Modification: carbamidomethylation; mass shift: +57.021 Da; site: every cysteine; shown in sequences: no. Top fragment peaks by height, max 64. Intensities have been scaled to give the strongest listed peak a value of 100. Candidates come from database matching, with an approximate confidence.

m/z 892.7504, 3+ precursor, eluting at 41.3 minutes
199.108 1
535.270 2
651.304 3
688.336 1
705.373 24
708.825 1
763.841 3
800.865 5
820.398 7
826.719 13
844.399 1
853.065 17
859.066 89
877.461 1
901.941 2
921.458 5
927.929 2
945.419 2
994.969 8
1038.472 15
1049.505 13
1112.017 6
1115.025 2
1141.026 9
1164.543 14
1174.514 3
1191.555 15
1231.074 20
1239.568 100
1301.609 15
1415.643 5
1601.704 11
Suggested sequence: TPPTGFSTSSIGQNHDQTN[+0.9840]GLSLCR (confidence 99%)
PTMs: deamidation on N19 | Bonds covered: 14 of 24 | Order taken from the database: T1-P2, P3-G5, T8-I11, G12-Q13, G20-L21, L23-R25
Peak identities:
199.108 1 b2
535.270 2 y4
651.304 3 y11^2
688.336 1 b7
705.373 24 y6
708.825 1 ?
763.841 3 y13-17^2
800.865 5 y14^2
820.398 7 y7
826.719 13 y23^3
844.399 1 ?
853.065 17 ?
859.066 89 ?
877.461 1 ?
901.941 2 ?
921.458 5 y8
927.929 2 ?
945.419 2 b10-18
994.969 8 y18^2
1038.472 15 y19^2
1049.505 13 y9
1112.017 6 y20^2
1115.025 2 b22^2
1141.026 9 ?
1164.543 14 y10
1174.514 3 ?
1191.555 15 ?
1231.074 20 y23-17^2
1239.568 100 y23^2
1301.609 15 y11
1415.643 5 y12
1601.704 11 ?

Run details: enzyme=trypsin. The measurements were made on Q Exactive.